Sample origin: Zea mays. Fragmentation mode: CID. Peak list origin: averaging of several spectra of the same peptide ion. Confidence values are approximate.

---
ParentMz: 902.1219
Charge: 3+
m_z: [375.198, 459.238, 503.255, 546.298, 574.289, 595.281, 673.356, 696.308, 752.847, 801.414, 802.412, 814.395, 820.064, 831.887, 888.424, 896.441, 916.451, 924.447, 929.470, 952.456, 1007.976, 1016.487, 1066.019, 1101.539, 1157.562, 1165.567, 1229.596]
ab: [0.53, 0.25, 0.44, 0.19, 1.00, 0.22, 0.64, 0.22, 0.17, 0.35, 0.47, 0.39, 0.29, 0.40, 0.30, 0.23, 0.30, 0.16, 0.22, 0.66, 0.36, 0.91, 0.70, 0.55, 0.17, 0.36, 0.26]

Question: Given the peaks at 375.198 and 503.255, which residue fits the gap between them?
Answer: Subtraction gives 128.057, which matches the residue mass of glutamine (Q) (128.059).

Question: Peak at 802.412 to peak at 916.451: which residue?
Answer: A residue mass of 114.043, that of asparagine (N), matches the observed gap of 114.039.

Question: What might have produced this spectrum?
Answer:
- VFQQAVQGALGTLN(deam)SC(cam)LNTELHFR | fairly confident, 95%

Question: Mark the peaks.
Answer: 459.238 [y3+] | 802.412 [y6+] | 916.451 [y7+] | 595.281 [y9++] | 696.308 [y11++] | 752.847 [y12++] | 831.887 [y14++] | 888.424 [y15++] | 952.456 [y17++] | 1016.487 [y18++] | 1066.019 [y19++] | 1101.539 [y20++] | 1165.567 [y21++] | 1229.596 [y22++] | 820.064 [y22+++] | 375.198 [b3+] | 503.255 [b4+] | 574.289 [b5+] | 673.356 [b6+] | 801.414 [b7+] | 929.470 [b9+] | 1007.976 [y18-NH3++] | 546.298 [a5+] | 896.441 [p-NH3+++]